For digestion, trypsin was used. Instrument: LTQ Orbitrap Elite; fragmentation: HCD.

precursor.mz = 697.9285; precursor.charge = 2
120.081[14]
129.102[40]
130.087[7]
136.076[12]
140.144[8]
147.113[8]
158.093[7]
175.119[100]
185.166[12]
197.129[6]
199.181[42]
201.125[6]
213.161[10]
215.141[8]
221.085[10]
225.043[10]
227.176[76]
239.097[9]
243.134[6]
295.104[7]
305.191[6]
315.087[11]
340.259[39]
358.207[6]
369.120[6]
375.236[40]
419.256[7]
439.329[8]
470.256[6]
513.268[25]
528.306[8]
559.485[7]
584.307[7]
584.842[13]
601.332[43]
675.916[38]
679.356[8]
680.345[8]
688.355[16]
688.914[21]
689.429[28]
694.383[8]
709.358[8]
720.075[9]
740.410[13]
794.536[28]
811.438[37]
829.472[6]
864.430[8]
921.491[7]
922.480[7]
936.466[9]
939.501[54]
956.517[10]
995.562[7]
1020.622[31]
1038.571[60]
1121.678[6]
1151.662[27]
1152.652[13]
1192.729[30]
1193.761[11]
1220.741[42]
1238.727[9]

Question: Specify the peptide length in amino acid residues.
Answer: Peptide length = 12 residues.

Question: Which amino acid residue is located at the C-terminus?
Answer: Arginine, written R.

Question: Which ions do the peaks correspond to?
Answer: 158.093 -> y1-NH3 | 175.119 -> y1 | 185.166 -> IV-CO internal | 199.181 -> a2 | 201.125 -> TV internal | 213.161 -> IV internal | 227.176 -> b2 | 340.259 -> b3 | 358.207 -> y3-NH3 | 375.236 -> y3 | 439.329 -> b4 | 470.256 -> y8-NH3^2 | 528.306 -> y9^2 | 584.307 -> y5-NH3 | 584.842 -> y10^2 | 601.332 -> y5 | 688.914 -> parent-H2O^2 | 740.410 -> y6-NH3 | 794.536 -> b7 | 811.438 -> y7-NH3 | 939.501 -> y8-NH3 | 956.517 -> y8 | 1020.622 -> b9 | 1038.571 -> y9-NH3 | 1121.678 -> b10 | 1151.662 -> y10-NH3 | 1220.741 -> b11

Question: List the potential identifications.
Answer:
#1 LLIVQARPETVR - confident, 99%

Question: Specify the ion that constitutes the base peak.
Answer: m/z 175.119 corresponds to y1, i.e. the last residue (R), charge 1+.

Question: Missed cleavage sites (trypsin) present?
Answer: No missed cleavages.

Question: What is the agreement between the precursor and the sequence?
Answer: The calculated m/z equals 697.9275; accordingly, the error equals +1.4 ppm.

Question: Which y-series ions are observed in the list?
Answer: y1, y3, y5, y8, y9 and y10.